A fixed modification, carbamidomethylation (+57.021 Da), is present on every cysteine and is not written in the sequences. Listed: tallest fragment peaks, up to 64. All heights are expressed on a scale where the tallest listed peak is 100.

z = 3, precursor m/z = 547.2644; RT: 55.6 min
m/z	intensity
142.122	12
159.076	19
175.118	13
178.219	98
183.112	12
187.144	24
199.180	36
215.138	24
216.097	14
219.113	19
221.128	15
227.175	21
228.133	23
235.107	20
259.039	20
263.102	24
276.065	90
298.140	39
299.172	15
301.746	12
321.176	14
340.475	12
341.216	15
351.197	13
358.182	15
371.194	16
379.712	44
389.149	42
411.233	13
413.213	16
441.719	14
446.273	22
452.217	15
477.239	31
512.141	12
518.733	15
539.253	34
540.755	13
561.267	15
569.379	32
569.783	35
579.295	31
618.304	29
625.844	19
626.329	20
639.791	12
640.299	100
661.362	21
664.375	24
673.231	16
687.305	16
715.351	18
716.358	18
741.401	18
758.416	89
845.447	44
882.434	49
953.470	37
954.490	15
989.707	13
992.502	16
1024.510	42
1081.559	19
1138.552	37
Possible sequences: {"DCLINAAK[GG]TSMSSK": "very high, 99%"}
Mods: a diglycine remnant of ubiquitin on K8
Molecular formula: C65H114N20O25S2
Theoretical neutral mass: 1638.7705 Da
Mass error: +0.5 ppm
Bond coverage: 10 of 13
Source protein: T-complex protein 1 subunit alpha (TCP1, P17987)
Neutral mass: 1638.771 Da
Matched peaks: {"b2": 276.065, "int INA": 299.172, "y3": 321.176, "int LIN": 341.216, "b3": 389.149, "y7 2+": 441.719, "y4": 452.217, "y8 2+": 477.239, "y5": 539.253, "y10-NH3 2+": 561.267, "y10 2+": 569.783, "y6": 640.299, "y7": 882.434, "y8": 953.470, "y9": 1024.510, "y10": 1138.552}

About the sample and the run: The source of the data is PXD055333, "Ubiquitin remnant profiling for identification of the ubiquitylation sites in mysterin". Derived from Homo sapiens. The sample: strain: HEK293T; material: cells; genotype: mysterin RING finger mutant (H4014N) overexpression; extract: K-ε-GG ubiquitin remnant peptide enrichment. The digesting enzyme was trypsin. Instrument: Orbitrap Fusion Lumos, HCD.